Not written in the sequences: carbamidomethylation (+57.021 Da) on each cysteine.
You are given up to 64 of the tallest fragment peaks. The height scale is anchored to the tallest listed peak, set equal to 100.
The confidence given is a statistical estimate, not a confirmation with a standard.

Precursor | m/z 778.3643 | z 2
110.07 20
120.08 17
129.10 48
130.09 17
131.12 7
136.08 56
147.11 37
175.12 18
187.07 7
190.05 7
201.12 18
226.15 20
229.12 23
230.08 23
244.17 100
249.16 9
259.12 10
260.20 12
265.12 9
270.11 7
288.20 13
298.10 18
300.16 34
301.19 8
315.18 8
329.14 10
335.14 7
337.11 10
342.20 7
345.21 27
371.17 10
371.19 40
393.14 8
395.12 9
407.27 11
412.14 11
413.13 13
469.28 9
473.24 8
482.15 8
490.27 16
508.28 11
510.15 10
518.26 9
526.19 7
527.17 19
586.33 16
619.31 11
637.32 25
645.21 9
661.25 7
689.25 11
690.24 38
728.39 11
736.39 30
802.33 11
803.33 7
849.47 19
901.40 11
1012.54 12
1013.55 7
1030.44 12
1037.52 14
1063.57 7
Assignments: {"y1": 147.11, "y2": 244.17, "y3": 345.21, "y4": 508.28, "y5": 637.32, "y6": 736.39, "y7": 849.47, "y8": 1012.54, "y1-18": 129.10, "y1-17": 130.09, "y2-18": 226.15, "y4-18": 490.27, "y5-18": 619.31, "b3-17": 298.10, "b4-18": 412.14, "b4-17": 413.13, "b5-18": 526.19, "b5-17": 527.17, "b6-18": 689.25, "b6-17": 690.24, "b7-18": 802.33, "b7-17": 803.33, "b8-18": 901.40, "b9-18": 1030.44, "GE internal": 187.07, "VE-28 internal": 201.12, "VE internal": 229.12, "DN internal": 230.08, "YT internal": 265.12, "LVE internal": 342.20, "DNY internal": 393.14, "immonium Y": 136.08}
Leading candidate: QGEDNYLVEYTPK
Confidence: 0.99
Formula: C69H102N16O25
Mass error: -4.0 ppm
Cleavages seen: 8 of 12
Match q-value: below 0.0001
Neutral mass: 1554.714 Da
Stretches of unproven order: Q1-N5

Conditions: Sample organism: Schistosoma mansoni. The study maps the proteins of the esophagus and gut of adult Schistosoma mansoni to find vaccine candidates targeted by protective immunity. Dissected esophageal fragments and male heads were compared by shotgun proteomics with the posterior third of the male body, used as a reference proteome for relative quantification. Recorded for this sample: material: male posterior third (back end); time: adult, 45 days after mouse infection; sex: male. The proteins were cleaved with trypsin.